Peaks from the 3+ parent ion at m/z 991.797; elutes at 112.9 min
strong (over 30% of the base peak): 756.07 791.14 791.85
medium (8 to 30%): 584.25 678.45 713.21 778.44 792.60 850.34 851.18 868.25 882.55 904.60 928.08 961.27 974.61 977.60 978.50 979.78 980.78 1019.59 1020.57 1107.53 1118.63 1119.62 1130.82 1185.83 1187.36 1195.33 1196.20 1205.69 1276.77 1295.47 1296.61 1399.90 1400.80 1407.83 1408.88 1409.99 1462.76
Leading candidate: [TMTpro]-TASNIIDVSAADSQGMEQHEYMDR isolated at M+1 - 0.85 / [TMTpro]-TASNIIDVSAADSQ[Deamidated]GMEQHEYMDR - 0.05
Modified residues: a TMTpro tag on the N-terminus
Elemental formula: C116[13C]7H195N33[15N]2O46S2
Matched intensity: 50%
Bond coverage: 13 of 23
Organism: Homo sapiens
Precursor neutral mass: 2972.369 Da (M+1 peak)
Ion assignments, assuming the first:
584.25 → y4
678.45 → b4
713.21 → y5
756.07 → y12(2+)
850.34 → y6
851.18 → y6 isotope
868.25 → b15(2+)
904.60 → b6
928.08 → y16(2+)
977.60 → y17(2+)
1019.59 → b7
1020.57 → b7 isotope
1107.53 → y8
1118.63 → b8
1119.62 → b8 isotope
1130.82 → b19(2+)
1195.33 → b20(2+)
1205.69 → b9
1276.77 → b10 or b21(2+)
1295.47 → y10
1296.61 → y10 isotope
1399.90 → b23(2+)
1462.76 → b12

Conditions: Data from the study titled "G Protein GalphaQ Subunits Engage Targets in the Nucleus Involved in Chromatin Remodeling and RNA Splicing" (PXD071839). Sample origin: Homo sapiens. Conditions of this sample: strain: HEK293A; material: cells; extract: streptavidin pulldown of biotinylated proteins; multiplexed conditions: Galphaq(Q209L)-TurboID, Galphaq(wild type)-TurboID, TurboID-CaaX control. Protease used: trypsin. Spectra from Orbitrap Fusion, fragmentation method CID. Fragment tolerance: 0.5 m/z.